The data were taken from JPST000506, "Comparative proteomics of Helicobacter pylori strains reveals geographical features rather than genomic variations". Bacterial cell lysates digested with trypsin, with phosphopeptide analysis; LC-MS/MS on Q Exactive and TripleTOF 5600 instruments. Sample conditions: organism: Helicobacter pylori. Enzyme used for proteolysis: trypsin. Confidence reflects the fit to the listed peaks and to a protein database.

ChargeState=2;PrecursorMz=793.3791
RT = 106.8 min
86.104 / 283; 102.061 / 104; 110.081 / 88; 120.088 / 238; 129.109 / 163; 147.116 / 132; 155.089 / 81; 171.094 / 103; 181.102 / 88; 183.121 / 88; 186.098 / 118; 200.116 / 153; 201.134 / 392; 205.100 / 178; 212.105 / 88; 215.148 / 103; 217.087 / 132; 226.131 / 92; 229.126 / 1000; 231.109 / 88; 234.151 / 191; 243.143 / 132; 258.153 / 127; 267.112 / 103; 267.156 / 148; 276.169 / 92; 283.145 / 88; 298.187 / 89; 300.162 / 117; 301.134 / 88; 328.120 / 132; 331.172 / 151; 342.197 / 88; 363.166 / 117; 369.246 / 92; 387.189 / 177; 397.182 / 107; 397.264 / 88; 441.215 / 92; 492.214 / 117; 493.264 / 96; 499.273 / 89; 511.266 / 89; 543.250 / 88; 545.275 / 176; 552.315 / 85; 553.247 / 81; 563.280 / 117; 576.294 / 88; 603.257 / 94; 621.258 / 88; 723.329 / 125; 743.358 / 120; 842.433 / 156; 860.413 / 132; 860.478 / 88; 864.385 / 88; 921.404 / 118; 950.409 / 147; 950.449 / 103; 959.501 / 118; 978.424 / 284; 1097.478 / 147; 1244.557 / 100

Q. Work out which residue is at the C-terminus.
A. It is lysine (K).

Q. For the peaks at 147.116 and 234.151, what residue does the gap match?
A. A difference of 87.035 is observed; it matches serine (S), residue mass 87.032.

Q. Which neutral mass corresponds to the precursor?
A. 1584.744 Da, where the mass equals 2 times (m/z − 1.00728).

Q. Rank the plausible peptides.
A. VEIFFSTDANDLSK (prob. 99%)

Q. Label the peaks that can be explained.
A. 147.116 is y1, 234.151 is y2, 576.294 is y5, 950.449 is y9, 1097.478 is y10, 1244.557 is y11, 229.126 is b2, 342.197 is b3, 921.404 is b8-H2O

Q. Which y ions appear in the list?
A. y1, y2, y5, y9, y10 and y11.

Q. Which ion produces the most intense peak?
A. At m/z 229.126: b2, corresponding to the first 2 residues (VE), charge 1+.

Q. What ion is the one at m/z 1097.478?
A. The peak at m/z 1097.478 belongs to y10, i.e. the last 10 residues (FSTDANDLSK), charge 1+.

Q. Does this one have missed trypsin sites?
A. Missed sites: 0.